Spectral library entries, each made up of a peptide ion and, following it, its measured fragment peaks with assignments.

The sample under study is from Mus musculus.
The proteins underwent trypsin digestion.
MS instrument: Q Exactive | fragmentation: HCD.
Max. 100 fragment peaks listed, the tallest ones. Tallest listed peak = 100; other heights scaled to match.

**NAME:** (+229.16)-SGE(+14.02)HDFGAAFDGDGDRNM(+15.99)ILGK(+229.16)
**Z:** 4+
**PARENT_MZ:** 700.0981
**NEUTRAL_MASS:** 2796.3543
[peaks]
Ion at 110.072, int. 76 <imm. H>
Ion at 115.087, int. 2
Ion at 116.071, int. 2
Ion at 120.081, int. 16 <imm. F>
Ion at 173.056, int. 1 <internal DG>
Ion at 173.150, int. 1
Ion at 175.119, int. 2
Ion at 176.160, int. 3
Ion at 186.153, int. 1
Ion at 188.160, int. 2
Ion at 191.118, int. 2
Ion at 202.107, int. 2
Ion at 205.097, int. 3 <internal FG>
Ion at 216.123, int. 2
Ion at 230.170, int. 25 <cleaved tag>
Ion at 235.083, int. 3
Ion at 235.108, int. 5 <internal DF-CO>
Ion at 248.181, int. 2
Ion at 253.093, int. 8 <internal HD>
Ion at 263.102, int. 3 <internal DF>
Ion at 276.134, int. 2 <internal FGA>
Ion at 297.663, int. 3
Ion at 305.680, int. 2
Ion at 313.677, int. 14
Ion at 317.203, int. 4 <b1>
Ion at 320.123, int. 4 <internal DFG>
Ion at 327.674, int. 31 <b4++>
Ion at 331.218, int. 2
Ion at 336.186, int. 2
Ion at 349.195, int. 15
Ion at 359.213, int. 3
Ion at 369.175, int. 1
Ion at 371.190, int. 3
Ion at 374.224, int. 18 <b2>
Ion at 376.183, int. 5 <b5-H2O++>
Ion at 376.276, int. 11 <y1>
Ion at 384.687, int. 3
Ion at 385.188, int. 100 <b5++>
Ion at 391.249, int. 2
Ion at 416.235, int. 2
Ion at 433.298, int. 17 <y2>
Ion at 435.719, int. 8
Ion at 444.724, int. 12
Ion at 449.717, int. 2 <b6-H2O++>
Ion at 457.183, int. 2 <internal HDFG>
Ion at 458.722, int. 14 <b6++>
Ion at 464.230, int. 3
Ion at 470.758, int. 1
Ion at 478.228, int. 10 <b7-H2O++>
Ion at 486.732, int. 2
Ion at 487.233, int. 66 <b7++>
Ion at 487.306, int. 5
Ion at 489.287, int. 23 <a3>
Ion at 489.359, int. 2
Ion at 506.827, int. 13 <y7-CH4SO++>
Ion at 508.755, int. 5
Ion at 513.747, int. 2 <b8-H2O++>
Ion at 516.277, int. 2
Ion at 517.283, int. 77 <b3>
Ion at 522.752, int. 14 <b8++>
Ion at 538.826, int. 3 <y7++>
Ion at 546.382, int. 13 <y3>
Ion at 558.269, int. 2 <b9++>
Ion at 592.851, int. 30 <y9-CH4SO++>
Ion at 618.309, int. 1
Ion at 624.851, int. 8 <y9++>
Ion at 626.348, int. 6 <a4>
Ion at 652.424, int. 2
Ion at 654.341, int. 6 <b4>
Ion at 659.465, int. 4 <y4>
Ion at 670.364, int. 2
Ion at 671.367, int. 3
Ion at 678.876, int. 27 <y11-CH4SO++>
Ion at 690.882, int. 2
Ion at 710.874, int. 4 <y11++>
Ion at 736.389, int. 6 <y12-CH4SO++>
Ion at 736.890, int. 6 <y12-CH4SO++ M+1>
Ion at 742.503, int. 2 <y5-CH4SO>
Ion at 747.352, int. 2
Ion at 768.385, int. 1 <y12++>
Ion at 769.367, int. 7 <b5>
Ion at 809.924, int. 9
Ion at 832.453, int. 2
Ion at 842.427, int. 2
Ion at 845.442, int. 7 <y14-CH4SO++>
Ion at 856.546, int. 4 <y6-CH4SO>
Ion at 857.538, int. 1
Ion at 877.441, int. 1 <y14++>
Ion at 880.960, int. 3
Ion at 909.472, int. 6
Ion at 973.458, int. 1 <b7>
Ion at 983.005, int. 3
Ion at 1029.577, int. 2
Ion at 1040.546, int. 1
Ion at 1199.615, int. 2
Ion at 1201.627, int. 2
Ion at 1241.647, int. 2
Ion at 1242.650, int. 2
Ion at 1243.654, int. 3
Ion at 1461.715, int. 1
Assignment confidence: 0.90

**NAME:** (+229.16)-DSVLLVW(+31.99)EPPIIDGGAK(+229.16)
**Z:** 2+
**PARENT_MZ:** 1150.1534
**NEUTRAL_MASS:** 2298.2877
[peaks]
Ion at 110.071, int. 2
Ion at 120.081, int. 3
Ion at 121.851, int. 2
Ion at 136.075, int. 3
Ion at 146.060, int. 4
Ion at 173.150, int. 4
Ion at 174.055, int. 3
Ion at 175.119, int. 3
Ion at 175.156, int. 2
Ion at 176.160, int. 4
Ion at 183.149, int. 11 <internal PI-CO>
Ion at 185.164, int. 2
Ion at 186.153, int. 5
Ion at 188.160, int. 4
Ion at 195.112, int. 2 <internal PP>
Ion at 199.180, int. 2 <internal LL-CO>
Ion at 202.050, int. 3
Ion at 211.108, int. 4
Ion at 211.144, int. 5 <internal PI>
Ion at 212.138, int. 1
Ion at 227.175, int. 2 <internal LL>
Ion at 230.170, int. 55 <cleaved tag>
Ion at 243.134, int. 1
Ion at 247.128, int. 2
Ion at 247.196, int. 2
Ion at 248.181, int. 4
Ion at 270.108, int. 5
Ion at 273.212, int. 12
Ion at 280.202, int. 4
Ion at 308.197, int. 6 <internal PPI>
Ion at 340.150, int. 3
Ion at 340.185, int. 2
Ion at 345.197, int. 41 <b1>
Ion at 348.118, int. 2 <internal W(+31.99)E>
Ion at 359.248, int. 2 <y1-NH3>
Ion at 376.276, int. 31 <y1>
Ion at 393.232, int. 1
Ion at 393.286, int. 3
Ion at 402.218, int. 2
Ion at 404.234, int. 27 <a2>
Ion at 414.219, int. 6 <b2-H2O>
Ion at 421.280, int. 4 <internal PPII>
Ion at 431.226, int. 3 <internal LVW(+31.99)>
Ion at 432.229, int. 69 <b2>
Ion at 433.296, int. 2
Ion at 439.255, int. 3 <internal PIID>
Ion at 447.313, int. 10 <y2>
Ion at 485.292, int. 5
Ion at 501.286, int. 6
Ion at 503.303, int. 41 <a3>
Ion at 504.335, int. 9 <y3>
Ion at 513.287, int. 12 <b3-H2O>
Ion at 530.311, int. 4
Ion at 531.297, int. 83 <b3>
Ion at 536.307, int. 9 <internal PPIID>
Ion at 548.831, int. 5 <y9++>
Ion at 560.353, int. 2
Ion at 561.356, int. 92 <y4>
Ion at 561.402, int. 1
Ion at 600.391, int. 2
Ion at 616.387, int. 16 <a4>
Ion at 626.370, int. 2 <b4-H2O>
Ion at 643.389, int. 4
Ion at 644.381, int. 100 <b4>
Ion at 676.382, int. 17 <y5>
Ion at 693.392, int. 2
Ion at 729.470, int. 8 <a5>
Ion at 756.465, int. 2
Ion at 757.465, int. 60 <b5>
Ion at 789.468, int. 12 <y6>
Ion at 810.469, int. 4
Ion at 828.539, int. 3 <a6>
Ion at 856.534, int. 21 <b6>
Ion at 873.565, int. 4
Ion at 902.554, int. 2 <y7>
Ion at 903.553, int. 2 <y7 M+1>
Ion at 939.532, int. 2
Ion at 941.536, int. 2
Ion at 999.603, int. 10 <y8>
Ion at 1046.605, int. 5 <a7>
Ion at 1074.601, int. 11 <b7>
Ion at 1078.646, int. 2 <y9-H2O>
Ion at 1079.650, int. 2 <y9-H2O M+1>
Ion at 1096.656, int. 31 <y9>
Ion at 1175.652, int. 3 <a8>
Ion at 1203.642, int. 8 <b8>
Ion at 1204.650, int. 8 <b8 M+1>
Ion at 1207.688, int. 2 <y10-H2O>
Ion at 1225.691, int. 2 <y10>
Ion at 1226.703, int. 2 <y10 M+1>
Ion at 1426.737, int. 3 <y11-NH3>
Ion at 1427.747, int. 5 <y11-NH3 M+1>
Ion at 1543.841, int. 2
Assignment confidence: 0.90